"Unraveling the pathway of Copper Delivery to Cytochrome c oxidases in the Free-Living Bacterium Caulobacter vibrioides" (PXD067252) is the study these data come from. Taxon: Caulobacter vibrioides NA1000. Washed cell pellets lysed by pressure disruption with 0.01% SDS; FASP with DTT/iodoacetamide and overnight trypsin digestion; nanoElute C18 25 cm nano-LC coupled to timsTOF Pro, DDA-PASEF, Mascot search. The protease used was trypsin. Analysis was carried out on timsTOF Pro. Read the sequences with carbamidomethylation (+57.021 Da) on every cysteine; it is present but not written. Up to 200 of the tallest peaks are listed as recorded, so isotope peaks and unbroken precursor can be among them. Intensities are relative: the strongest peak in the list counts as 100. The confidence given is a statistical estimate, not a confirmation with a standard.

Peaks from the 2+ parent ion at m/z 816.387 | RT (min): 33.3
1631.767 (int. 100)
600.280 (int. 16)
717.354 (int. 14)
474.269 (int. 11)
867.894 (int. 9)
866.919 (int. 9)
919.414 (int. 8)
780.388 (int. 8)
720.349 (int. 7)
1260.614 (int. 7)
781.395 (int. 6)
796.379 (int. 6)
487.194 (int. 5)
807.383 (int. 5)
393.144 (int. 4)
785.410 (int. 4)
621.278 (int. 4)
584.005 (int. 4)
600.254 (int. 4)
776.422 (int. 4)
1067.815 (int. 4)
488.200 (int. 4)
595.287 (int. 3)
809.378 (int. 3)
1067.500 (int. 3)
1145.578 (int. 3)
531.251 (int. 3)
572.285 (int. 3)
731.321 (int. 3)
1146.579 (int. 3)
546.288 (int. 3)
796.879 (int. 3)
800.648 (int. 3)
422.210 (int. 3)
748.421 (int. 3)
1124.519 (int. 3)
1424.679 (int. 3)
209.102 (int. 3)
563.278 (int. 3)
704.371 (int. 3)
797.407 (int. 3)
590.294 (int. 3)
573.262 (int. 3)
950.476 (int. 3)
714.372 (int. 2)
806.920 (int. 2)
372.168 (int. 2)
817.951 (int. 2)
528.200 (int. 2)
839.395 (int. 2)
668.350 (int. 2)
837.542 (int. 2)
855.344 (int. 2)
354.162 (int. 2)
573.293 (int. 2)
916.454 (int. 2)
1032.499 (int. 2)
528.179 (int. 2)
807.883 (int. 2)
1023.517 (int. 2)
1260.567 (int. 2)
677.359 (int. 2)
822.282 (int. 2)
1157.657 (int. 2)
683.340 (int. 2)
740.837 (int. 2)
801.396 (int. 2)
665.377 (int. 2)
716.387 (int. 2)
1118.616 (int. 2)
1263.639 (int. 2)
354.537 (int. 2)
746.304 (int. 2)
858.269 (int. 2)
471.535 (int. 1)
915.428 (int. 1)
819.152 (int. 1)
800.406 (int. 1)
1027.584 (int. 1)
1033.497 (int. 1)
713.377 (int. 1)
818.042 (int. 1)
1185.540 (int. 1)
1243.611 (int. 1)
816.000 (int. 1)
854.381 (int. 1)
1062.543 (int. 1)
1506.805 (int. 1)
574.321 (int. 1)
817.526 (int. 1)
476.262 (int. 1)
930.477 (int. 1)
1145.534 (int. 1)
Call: HAYDLLSN[+0.9840]GADAVER, probability 0.99
Mods: deamidation on N8
Explained intensity: 50%
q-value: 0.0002
From protein: Glutathione-regulated potassium-efflux system protein kefB (kefB, A0A0H3C409)
Protein positions: 517-531
Species: Caulobacter vibrioides
Neutral mass: 1630.759 Da
Stretches of unproven order: H1-A2, S7-N8, G9-D11, A12-R15
Peak annotations:
209.102: b2
354.162: b3-H2O
372.168: b3
474.269: y4
487.194: b4
572.285: a5
573.293: a5 isotope
600.280: b5
717.354: y7
807.383: p-H2O^2
807.883: p-H2O^2 isotope
915.428: b8
919.414: y9
1032.499: y10
1033.497: y10 isotope
1145.578: y11
1146.579: y11 isotope
1260.614: y12
1631.767: p